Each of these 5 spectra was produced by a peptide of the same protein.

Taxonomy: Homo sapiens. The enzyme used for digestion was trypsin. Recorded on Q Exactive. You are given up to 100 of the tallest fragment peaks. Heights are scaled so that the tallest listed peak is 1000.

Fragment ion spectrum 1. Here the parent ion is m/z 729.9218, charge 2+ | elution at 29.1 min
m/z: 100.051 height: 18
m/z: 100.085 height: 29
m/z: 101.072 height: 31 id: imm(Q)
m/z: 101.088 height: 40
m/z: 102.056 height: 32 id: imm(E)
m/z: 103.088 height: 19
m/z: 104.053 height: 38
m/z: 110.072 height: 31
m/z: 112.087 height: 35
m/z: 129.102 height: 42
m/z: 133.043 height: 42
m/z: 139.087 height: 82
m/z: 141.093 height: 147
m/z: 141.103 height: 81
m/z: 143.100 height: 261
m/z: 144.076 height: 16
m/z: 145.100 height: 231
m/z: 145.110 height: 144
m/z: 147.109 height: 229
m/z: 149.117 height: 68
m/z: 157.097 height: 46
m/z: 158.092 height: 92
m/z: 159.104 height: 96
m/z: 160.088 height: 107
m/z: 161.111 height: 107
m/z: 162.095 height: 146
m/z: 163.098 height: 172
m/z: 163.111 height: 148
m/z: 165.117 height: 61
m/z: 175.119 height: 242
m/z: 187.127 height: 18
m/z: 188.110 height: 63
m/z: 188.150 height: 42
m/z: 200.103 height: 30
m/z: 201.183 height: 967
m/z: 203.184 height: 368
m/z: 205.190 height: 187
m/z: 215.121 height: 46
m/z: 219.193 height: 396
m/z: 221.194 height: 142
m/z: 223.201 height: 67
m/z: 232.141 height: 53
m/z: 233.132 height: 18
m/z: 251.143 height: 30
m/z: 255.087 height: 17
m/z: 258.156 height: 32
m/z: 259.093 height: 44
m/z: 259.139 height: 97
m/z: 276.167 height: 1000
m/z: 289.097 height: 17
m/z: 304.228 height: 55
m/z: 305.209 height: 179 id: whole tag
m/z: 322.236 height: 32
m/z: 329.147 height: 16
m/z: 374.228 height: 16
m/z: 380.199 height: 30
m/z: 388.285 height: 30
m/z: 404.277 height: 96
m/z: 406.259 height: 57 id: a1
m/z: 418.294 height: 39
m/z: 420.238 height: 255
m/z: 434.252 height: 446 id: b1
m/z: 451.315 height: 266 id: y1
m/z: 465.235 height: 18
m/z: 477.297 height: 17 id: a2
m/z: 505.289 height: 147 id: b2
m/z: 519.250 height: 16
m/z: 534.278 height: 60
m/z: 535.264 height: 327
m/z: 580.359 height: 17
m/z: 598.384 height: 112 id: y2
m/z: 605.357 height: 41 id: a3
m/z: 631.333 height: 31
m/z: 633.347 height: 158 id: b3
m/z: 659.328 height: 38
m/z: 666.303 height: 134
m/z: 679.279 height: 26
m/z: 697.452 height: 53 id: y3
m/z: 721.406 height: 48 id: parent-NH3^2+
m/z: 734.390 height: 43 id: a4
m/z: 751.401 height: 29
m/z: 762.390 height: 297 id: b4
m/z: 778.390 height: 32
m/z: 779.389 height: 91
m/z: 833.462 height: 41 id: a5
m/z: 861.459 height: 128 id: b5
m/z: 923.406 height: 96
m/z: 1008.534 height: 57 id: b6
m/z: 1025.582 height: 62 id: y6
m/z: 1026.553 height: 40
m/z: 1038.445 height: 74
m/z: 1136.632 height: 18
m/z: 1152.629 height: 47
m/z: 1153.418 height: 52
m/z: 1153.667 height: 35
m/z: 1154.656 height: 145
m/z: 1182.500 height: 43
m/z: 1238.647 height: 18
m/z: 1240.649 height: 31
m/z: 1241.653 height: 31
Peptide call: [+304.2054]-EAQEVFK[+304.2054] (95%)

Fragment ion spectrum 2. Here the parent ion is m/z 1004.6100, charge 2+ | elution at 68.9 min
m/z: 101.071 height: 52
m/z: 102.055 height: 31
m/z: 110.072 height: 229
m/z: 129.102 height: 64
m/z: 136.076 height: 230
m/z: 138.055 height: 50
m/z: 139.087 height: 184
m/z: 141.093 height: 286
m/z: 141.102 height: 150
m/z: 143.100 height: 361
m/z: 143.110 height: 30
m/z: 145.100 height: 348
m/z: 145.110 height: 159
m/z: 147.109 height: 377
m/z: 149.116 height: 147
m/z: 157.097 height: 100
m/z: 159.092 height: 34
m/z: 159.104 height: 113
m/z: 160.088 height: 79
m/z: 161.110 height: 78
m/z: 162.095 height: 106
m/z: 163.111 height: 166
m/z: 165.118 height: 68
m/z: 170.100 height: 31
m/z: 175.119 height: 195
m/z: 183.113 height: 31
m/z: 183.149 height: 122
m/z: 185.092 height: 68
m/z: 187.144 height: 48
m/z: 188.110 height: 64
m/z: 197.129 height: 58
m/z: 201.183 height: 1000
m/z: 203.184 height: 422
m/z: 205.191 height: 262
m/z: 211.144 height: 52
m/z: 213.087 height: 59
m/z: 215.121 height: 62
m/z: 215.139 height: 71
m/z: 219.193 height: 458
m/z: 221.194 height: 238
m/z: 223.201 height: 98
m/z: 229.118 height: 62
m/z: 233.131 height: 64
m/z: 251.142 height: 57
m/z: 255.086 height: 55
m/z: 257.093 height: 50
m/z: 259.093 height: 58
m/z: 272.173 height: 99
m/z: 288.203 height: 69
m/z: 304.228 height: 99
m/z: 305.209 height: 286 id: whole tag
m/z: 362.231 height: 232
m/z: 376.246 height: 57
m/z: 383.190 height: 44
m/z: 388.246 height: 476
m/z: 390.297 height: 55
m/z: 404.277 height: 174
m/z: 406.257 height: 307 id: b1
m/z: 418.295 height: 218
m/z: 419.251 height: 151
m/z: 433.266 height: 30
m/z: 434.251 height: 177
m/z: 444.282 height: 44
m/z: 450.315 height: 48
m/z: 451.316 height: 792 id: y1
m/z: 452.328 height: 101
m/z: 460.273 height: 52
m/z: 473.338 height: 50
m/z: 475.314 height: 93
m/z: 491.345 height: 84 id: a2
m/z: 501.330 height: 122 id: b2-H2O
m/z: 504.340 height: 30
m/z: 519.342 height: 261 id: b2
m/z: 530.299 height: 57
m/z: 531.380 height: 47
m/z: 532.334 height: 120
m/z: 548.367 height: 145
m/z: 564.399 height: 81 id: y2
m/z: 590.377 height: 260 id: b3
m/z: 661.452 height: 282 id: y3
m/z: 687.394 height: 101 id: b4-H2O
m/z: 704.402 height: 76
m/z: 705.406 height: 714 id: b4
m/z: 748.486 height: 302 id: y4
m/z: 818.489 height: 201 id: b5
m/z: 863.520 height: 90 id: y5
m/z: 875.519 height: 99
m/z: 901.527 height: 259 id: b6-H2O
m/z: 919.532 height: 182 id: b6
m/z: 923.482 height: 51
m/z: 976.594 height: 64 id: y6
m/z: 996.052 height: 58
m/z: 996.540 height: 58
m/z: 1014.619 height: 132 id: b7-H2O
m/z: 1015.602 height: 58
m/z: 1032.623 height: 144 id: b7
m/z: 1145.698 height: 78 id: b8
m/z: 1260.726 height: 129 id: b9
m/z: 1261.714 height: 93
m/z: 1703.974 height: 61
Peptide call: [+304.2054]-TLADLTLLDSPIK[+304.2054] (99%)

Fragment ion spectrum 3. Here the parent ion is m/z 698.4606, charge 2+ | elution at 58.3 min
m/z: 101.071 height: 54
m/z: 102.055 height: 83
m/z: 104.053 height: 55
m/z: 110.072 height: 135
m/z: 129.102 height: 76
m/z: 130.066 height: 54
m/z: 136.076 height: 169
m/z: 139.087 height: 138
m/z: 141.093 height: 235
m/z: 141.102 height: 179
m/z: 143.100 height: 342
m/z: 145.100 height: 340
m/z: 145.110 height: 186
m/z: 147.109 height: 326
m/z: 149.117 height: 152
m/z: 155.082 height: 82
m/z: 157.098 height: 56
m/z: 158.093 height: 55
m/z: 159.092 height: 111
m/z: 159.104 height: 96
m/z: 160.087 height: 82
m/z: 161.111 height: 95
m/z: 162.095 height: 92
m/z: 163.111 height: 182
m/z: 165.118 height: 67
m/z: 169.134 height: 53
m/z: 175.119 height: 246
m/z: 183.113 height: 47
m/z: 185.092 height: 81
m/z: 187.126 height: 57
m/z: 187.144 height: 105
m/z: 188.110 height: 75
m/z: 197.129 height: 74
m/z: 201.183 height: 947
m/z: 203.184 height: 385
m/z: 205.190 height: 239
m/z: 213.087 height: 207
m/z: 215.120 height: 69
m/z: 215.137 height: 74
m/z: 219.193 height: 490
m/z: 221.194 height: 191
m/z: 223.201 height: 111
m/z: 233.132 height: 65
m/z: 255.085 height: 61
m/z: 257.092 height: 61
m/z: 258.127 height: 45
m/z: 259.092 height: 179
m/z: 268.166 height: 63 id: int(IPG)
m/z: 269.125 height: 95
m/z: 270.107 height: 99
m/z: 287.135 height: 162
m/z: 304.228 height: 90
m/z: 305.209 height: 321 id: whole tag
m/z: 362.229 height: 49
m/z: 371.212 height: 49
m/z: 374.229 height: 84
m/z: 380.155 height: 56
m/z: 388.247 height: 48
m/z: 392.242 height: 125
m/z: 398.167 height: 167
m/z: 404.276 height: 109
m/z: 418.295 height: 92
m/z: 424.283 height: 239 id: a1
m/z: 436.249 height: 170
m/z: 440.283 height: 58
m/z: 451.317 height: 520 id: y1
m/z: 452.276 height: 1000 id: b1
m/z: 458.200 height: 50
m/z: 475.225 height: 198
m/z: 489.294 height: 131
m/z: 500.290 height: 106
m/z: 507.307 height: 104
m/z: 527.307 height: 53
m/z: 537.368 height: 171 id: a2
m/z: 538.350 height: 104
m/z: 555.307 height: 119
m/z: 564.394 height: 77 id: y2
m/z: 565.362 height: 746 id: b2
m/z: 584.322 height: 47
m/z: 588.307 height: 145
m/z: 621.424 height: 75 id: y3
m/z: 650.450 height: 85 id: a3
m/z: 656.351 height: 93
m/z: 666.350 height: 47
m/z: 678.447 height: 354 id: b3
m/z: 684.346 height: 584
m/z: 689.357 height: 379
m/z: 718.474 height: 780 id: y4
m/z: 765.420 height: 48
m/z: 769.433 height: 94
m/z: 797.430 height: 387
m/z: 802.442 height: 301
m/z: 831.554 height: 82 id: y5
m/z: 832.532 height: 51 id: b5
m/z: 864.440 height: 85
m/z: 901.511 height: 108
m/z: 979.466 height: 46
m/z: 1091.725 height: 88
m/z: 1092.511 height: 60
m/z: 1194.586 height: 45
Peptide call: [+304.2054]-FIIPGLK[+304.2054] (99%)

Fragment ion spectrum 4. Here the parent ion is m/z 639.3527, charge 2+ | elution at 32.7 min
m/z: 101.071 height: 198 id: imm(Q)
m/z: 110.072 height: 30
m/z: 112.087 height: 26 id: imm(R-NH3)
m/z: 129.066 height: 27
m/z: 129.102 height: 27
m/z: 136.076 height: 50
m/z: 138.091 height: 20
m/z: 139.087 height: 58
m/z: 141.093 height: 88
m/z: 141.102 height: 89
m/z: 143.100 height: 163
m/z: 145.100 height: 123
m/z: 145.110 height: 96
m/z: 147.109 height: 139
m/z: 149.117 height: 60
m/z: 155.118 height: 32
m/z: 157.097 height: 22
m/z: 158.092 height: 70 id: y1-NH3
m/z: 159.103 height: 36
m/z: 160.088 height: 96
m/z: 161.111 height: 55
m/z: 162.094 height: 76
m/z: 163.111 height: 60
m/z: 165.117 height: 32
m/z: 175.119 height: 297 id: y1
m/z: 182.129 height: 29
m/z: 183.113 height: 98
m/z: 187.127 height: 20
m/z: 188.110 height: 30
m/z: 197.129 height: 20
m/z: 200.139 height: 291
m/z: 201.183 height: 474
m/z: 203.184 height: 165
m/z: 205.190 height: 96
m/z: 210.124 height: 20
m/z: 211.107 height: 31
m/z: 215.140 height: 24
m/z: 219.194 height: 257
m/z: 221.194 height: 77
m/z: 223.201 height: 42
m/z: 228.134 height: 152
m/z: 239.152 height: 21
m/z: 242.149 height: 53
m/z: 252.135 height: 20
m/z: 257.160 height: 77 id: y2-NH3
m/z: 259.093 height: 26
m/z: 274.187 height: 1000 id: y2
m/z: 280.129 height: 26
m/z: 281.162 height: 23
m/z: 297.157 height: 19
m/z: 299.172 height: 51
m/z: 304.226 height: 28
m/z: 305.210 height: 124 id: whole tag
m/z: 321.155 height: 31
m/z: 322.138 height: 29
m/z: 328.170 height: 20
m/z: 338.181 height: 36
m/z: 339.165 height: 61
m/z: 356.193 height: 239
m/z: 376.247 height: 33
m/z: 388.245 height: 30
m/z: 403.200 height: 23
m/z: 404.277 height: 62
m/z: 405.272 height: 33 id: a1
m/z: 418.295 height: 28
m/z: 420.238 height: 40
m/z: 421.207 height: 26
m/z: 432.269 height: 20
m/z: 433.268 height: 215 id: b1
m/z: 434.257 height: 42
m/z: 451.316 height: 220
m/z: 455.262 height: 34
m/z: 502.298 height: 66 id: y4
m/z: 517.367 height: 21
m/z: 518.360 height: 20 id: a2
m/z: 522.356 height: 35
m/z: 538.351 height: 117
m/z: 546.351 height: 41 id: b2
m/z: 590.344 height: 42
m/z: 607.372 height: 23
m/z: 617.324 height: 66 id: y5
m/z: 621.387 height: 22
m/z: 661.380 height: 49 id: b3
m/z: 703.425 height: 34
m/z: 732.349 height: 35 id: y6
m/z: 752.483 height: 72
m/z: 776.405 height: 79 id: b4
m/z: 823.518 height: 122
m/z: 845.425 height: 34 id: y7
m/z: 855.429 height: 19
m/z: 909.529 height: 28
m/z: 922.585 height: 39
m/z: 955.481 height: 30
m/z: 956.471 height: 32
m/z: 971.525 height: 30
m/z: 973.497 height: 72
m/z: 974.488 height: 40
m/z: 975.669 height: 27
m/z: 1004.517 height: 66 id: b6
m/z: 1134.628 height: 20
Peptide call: [+304.2054]-QIDDIDVR (99%)

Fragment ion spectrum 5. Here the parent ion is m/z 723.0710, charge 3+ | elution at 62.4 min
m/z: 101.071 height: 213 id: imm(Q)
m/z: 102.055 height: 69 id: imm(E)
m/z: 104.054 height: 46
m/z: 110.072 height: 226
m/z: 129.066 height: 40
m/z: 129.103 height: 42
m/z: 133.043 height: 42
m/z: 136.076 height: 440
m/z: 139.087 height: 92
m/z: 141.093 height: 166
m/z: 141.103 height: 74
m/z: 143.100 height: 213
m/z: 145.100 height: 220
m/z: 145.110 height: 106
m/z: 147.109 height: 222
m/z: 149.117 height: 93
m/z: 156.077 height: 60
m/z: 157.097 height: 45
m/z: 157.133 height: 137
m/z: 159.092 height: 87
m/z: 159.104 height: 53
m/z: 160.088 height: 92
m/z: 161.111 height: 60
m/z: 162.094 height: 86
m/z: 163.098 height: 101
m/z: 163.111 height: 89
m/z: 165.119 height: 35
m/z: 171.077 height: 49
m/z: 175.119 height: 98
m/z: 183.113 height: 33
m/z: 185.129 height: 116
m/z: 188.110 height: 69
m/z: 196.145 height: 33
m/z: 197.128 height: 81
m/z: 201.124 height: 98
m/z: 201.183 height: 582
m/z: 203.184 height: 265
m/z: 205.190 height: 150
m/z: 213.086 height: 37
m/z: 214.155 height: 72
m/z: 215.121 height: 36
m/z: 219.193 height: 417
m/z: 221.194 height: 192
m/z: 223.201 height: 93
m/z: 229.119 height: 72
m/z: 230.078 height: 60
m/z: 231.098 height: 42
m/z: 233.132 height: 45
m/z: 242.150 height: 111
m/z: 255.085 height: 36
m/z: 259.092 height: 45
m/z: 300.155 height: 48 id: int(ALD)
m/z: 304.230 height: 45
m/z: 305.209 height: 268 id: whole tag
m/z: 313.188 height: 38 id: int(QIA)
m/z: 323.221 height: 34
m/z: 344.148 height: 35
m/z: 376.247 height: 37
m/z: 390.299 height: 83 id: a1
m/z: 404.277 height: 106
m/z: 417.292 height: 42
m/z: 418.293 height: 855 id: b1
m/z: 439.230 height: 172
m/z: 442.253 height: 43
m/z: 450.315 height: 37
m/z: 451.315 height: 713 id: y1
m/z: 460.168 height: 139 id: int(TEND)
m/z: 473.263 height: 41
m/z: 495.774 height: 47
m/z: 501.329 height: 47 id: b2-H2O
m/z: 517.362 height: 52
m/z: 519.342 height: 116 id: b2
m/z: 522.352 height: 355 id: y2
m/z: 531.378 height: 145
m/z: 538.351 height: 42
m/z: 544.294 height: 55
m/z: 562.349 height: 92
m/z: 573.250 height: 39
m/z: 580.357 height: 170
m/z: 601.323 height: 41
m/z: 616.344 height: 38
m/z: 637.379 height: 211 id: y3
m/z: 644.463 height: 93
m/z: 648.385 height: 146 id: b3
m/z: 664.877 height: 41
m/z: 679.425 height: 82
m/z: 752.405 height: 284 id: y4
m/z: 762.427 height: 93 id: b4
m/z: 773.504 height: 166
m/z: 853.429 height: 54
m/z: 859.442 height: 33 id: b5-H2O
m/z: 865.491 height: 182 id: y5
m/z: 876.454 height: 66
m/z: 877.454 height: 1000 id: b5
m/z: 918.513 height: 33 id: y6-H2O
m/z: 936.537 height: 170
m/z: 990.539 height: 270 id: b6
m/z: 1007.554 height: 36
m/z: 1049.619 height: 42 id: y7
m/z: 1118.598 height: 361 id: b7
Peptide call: [+304.2054]-ITENDIQIALDDAK[+304.2054] (99%)

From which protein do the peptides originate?
Apolipoprotein B-100 (APOB, P04114).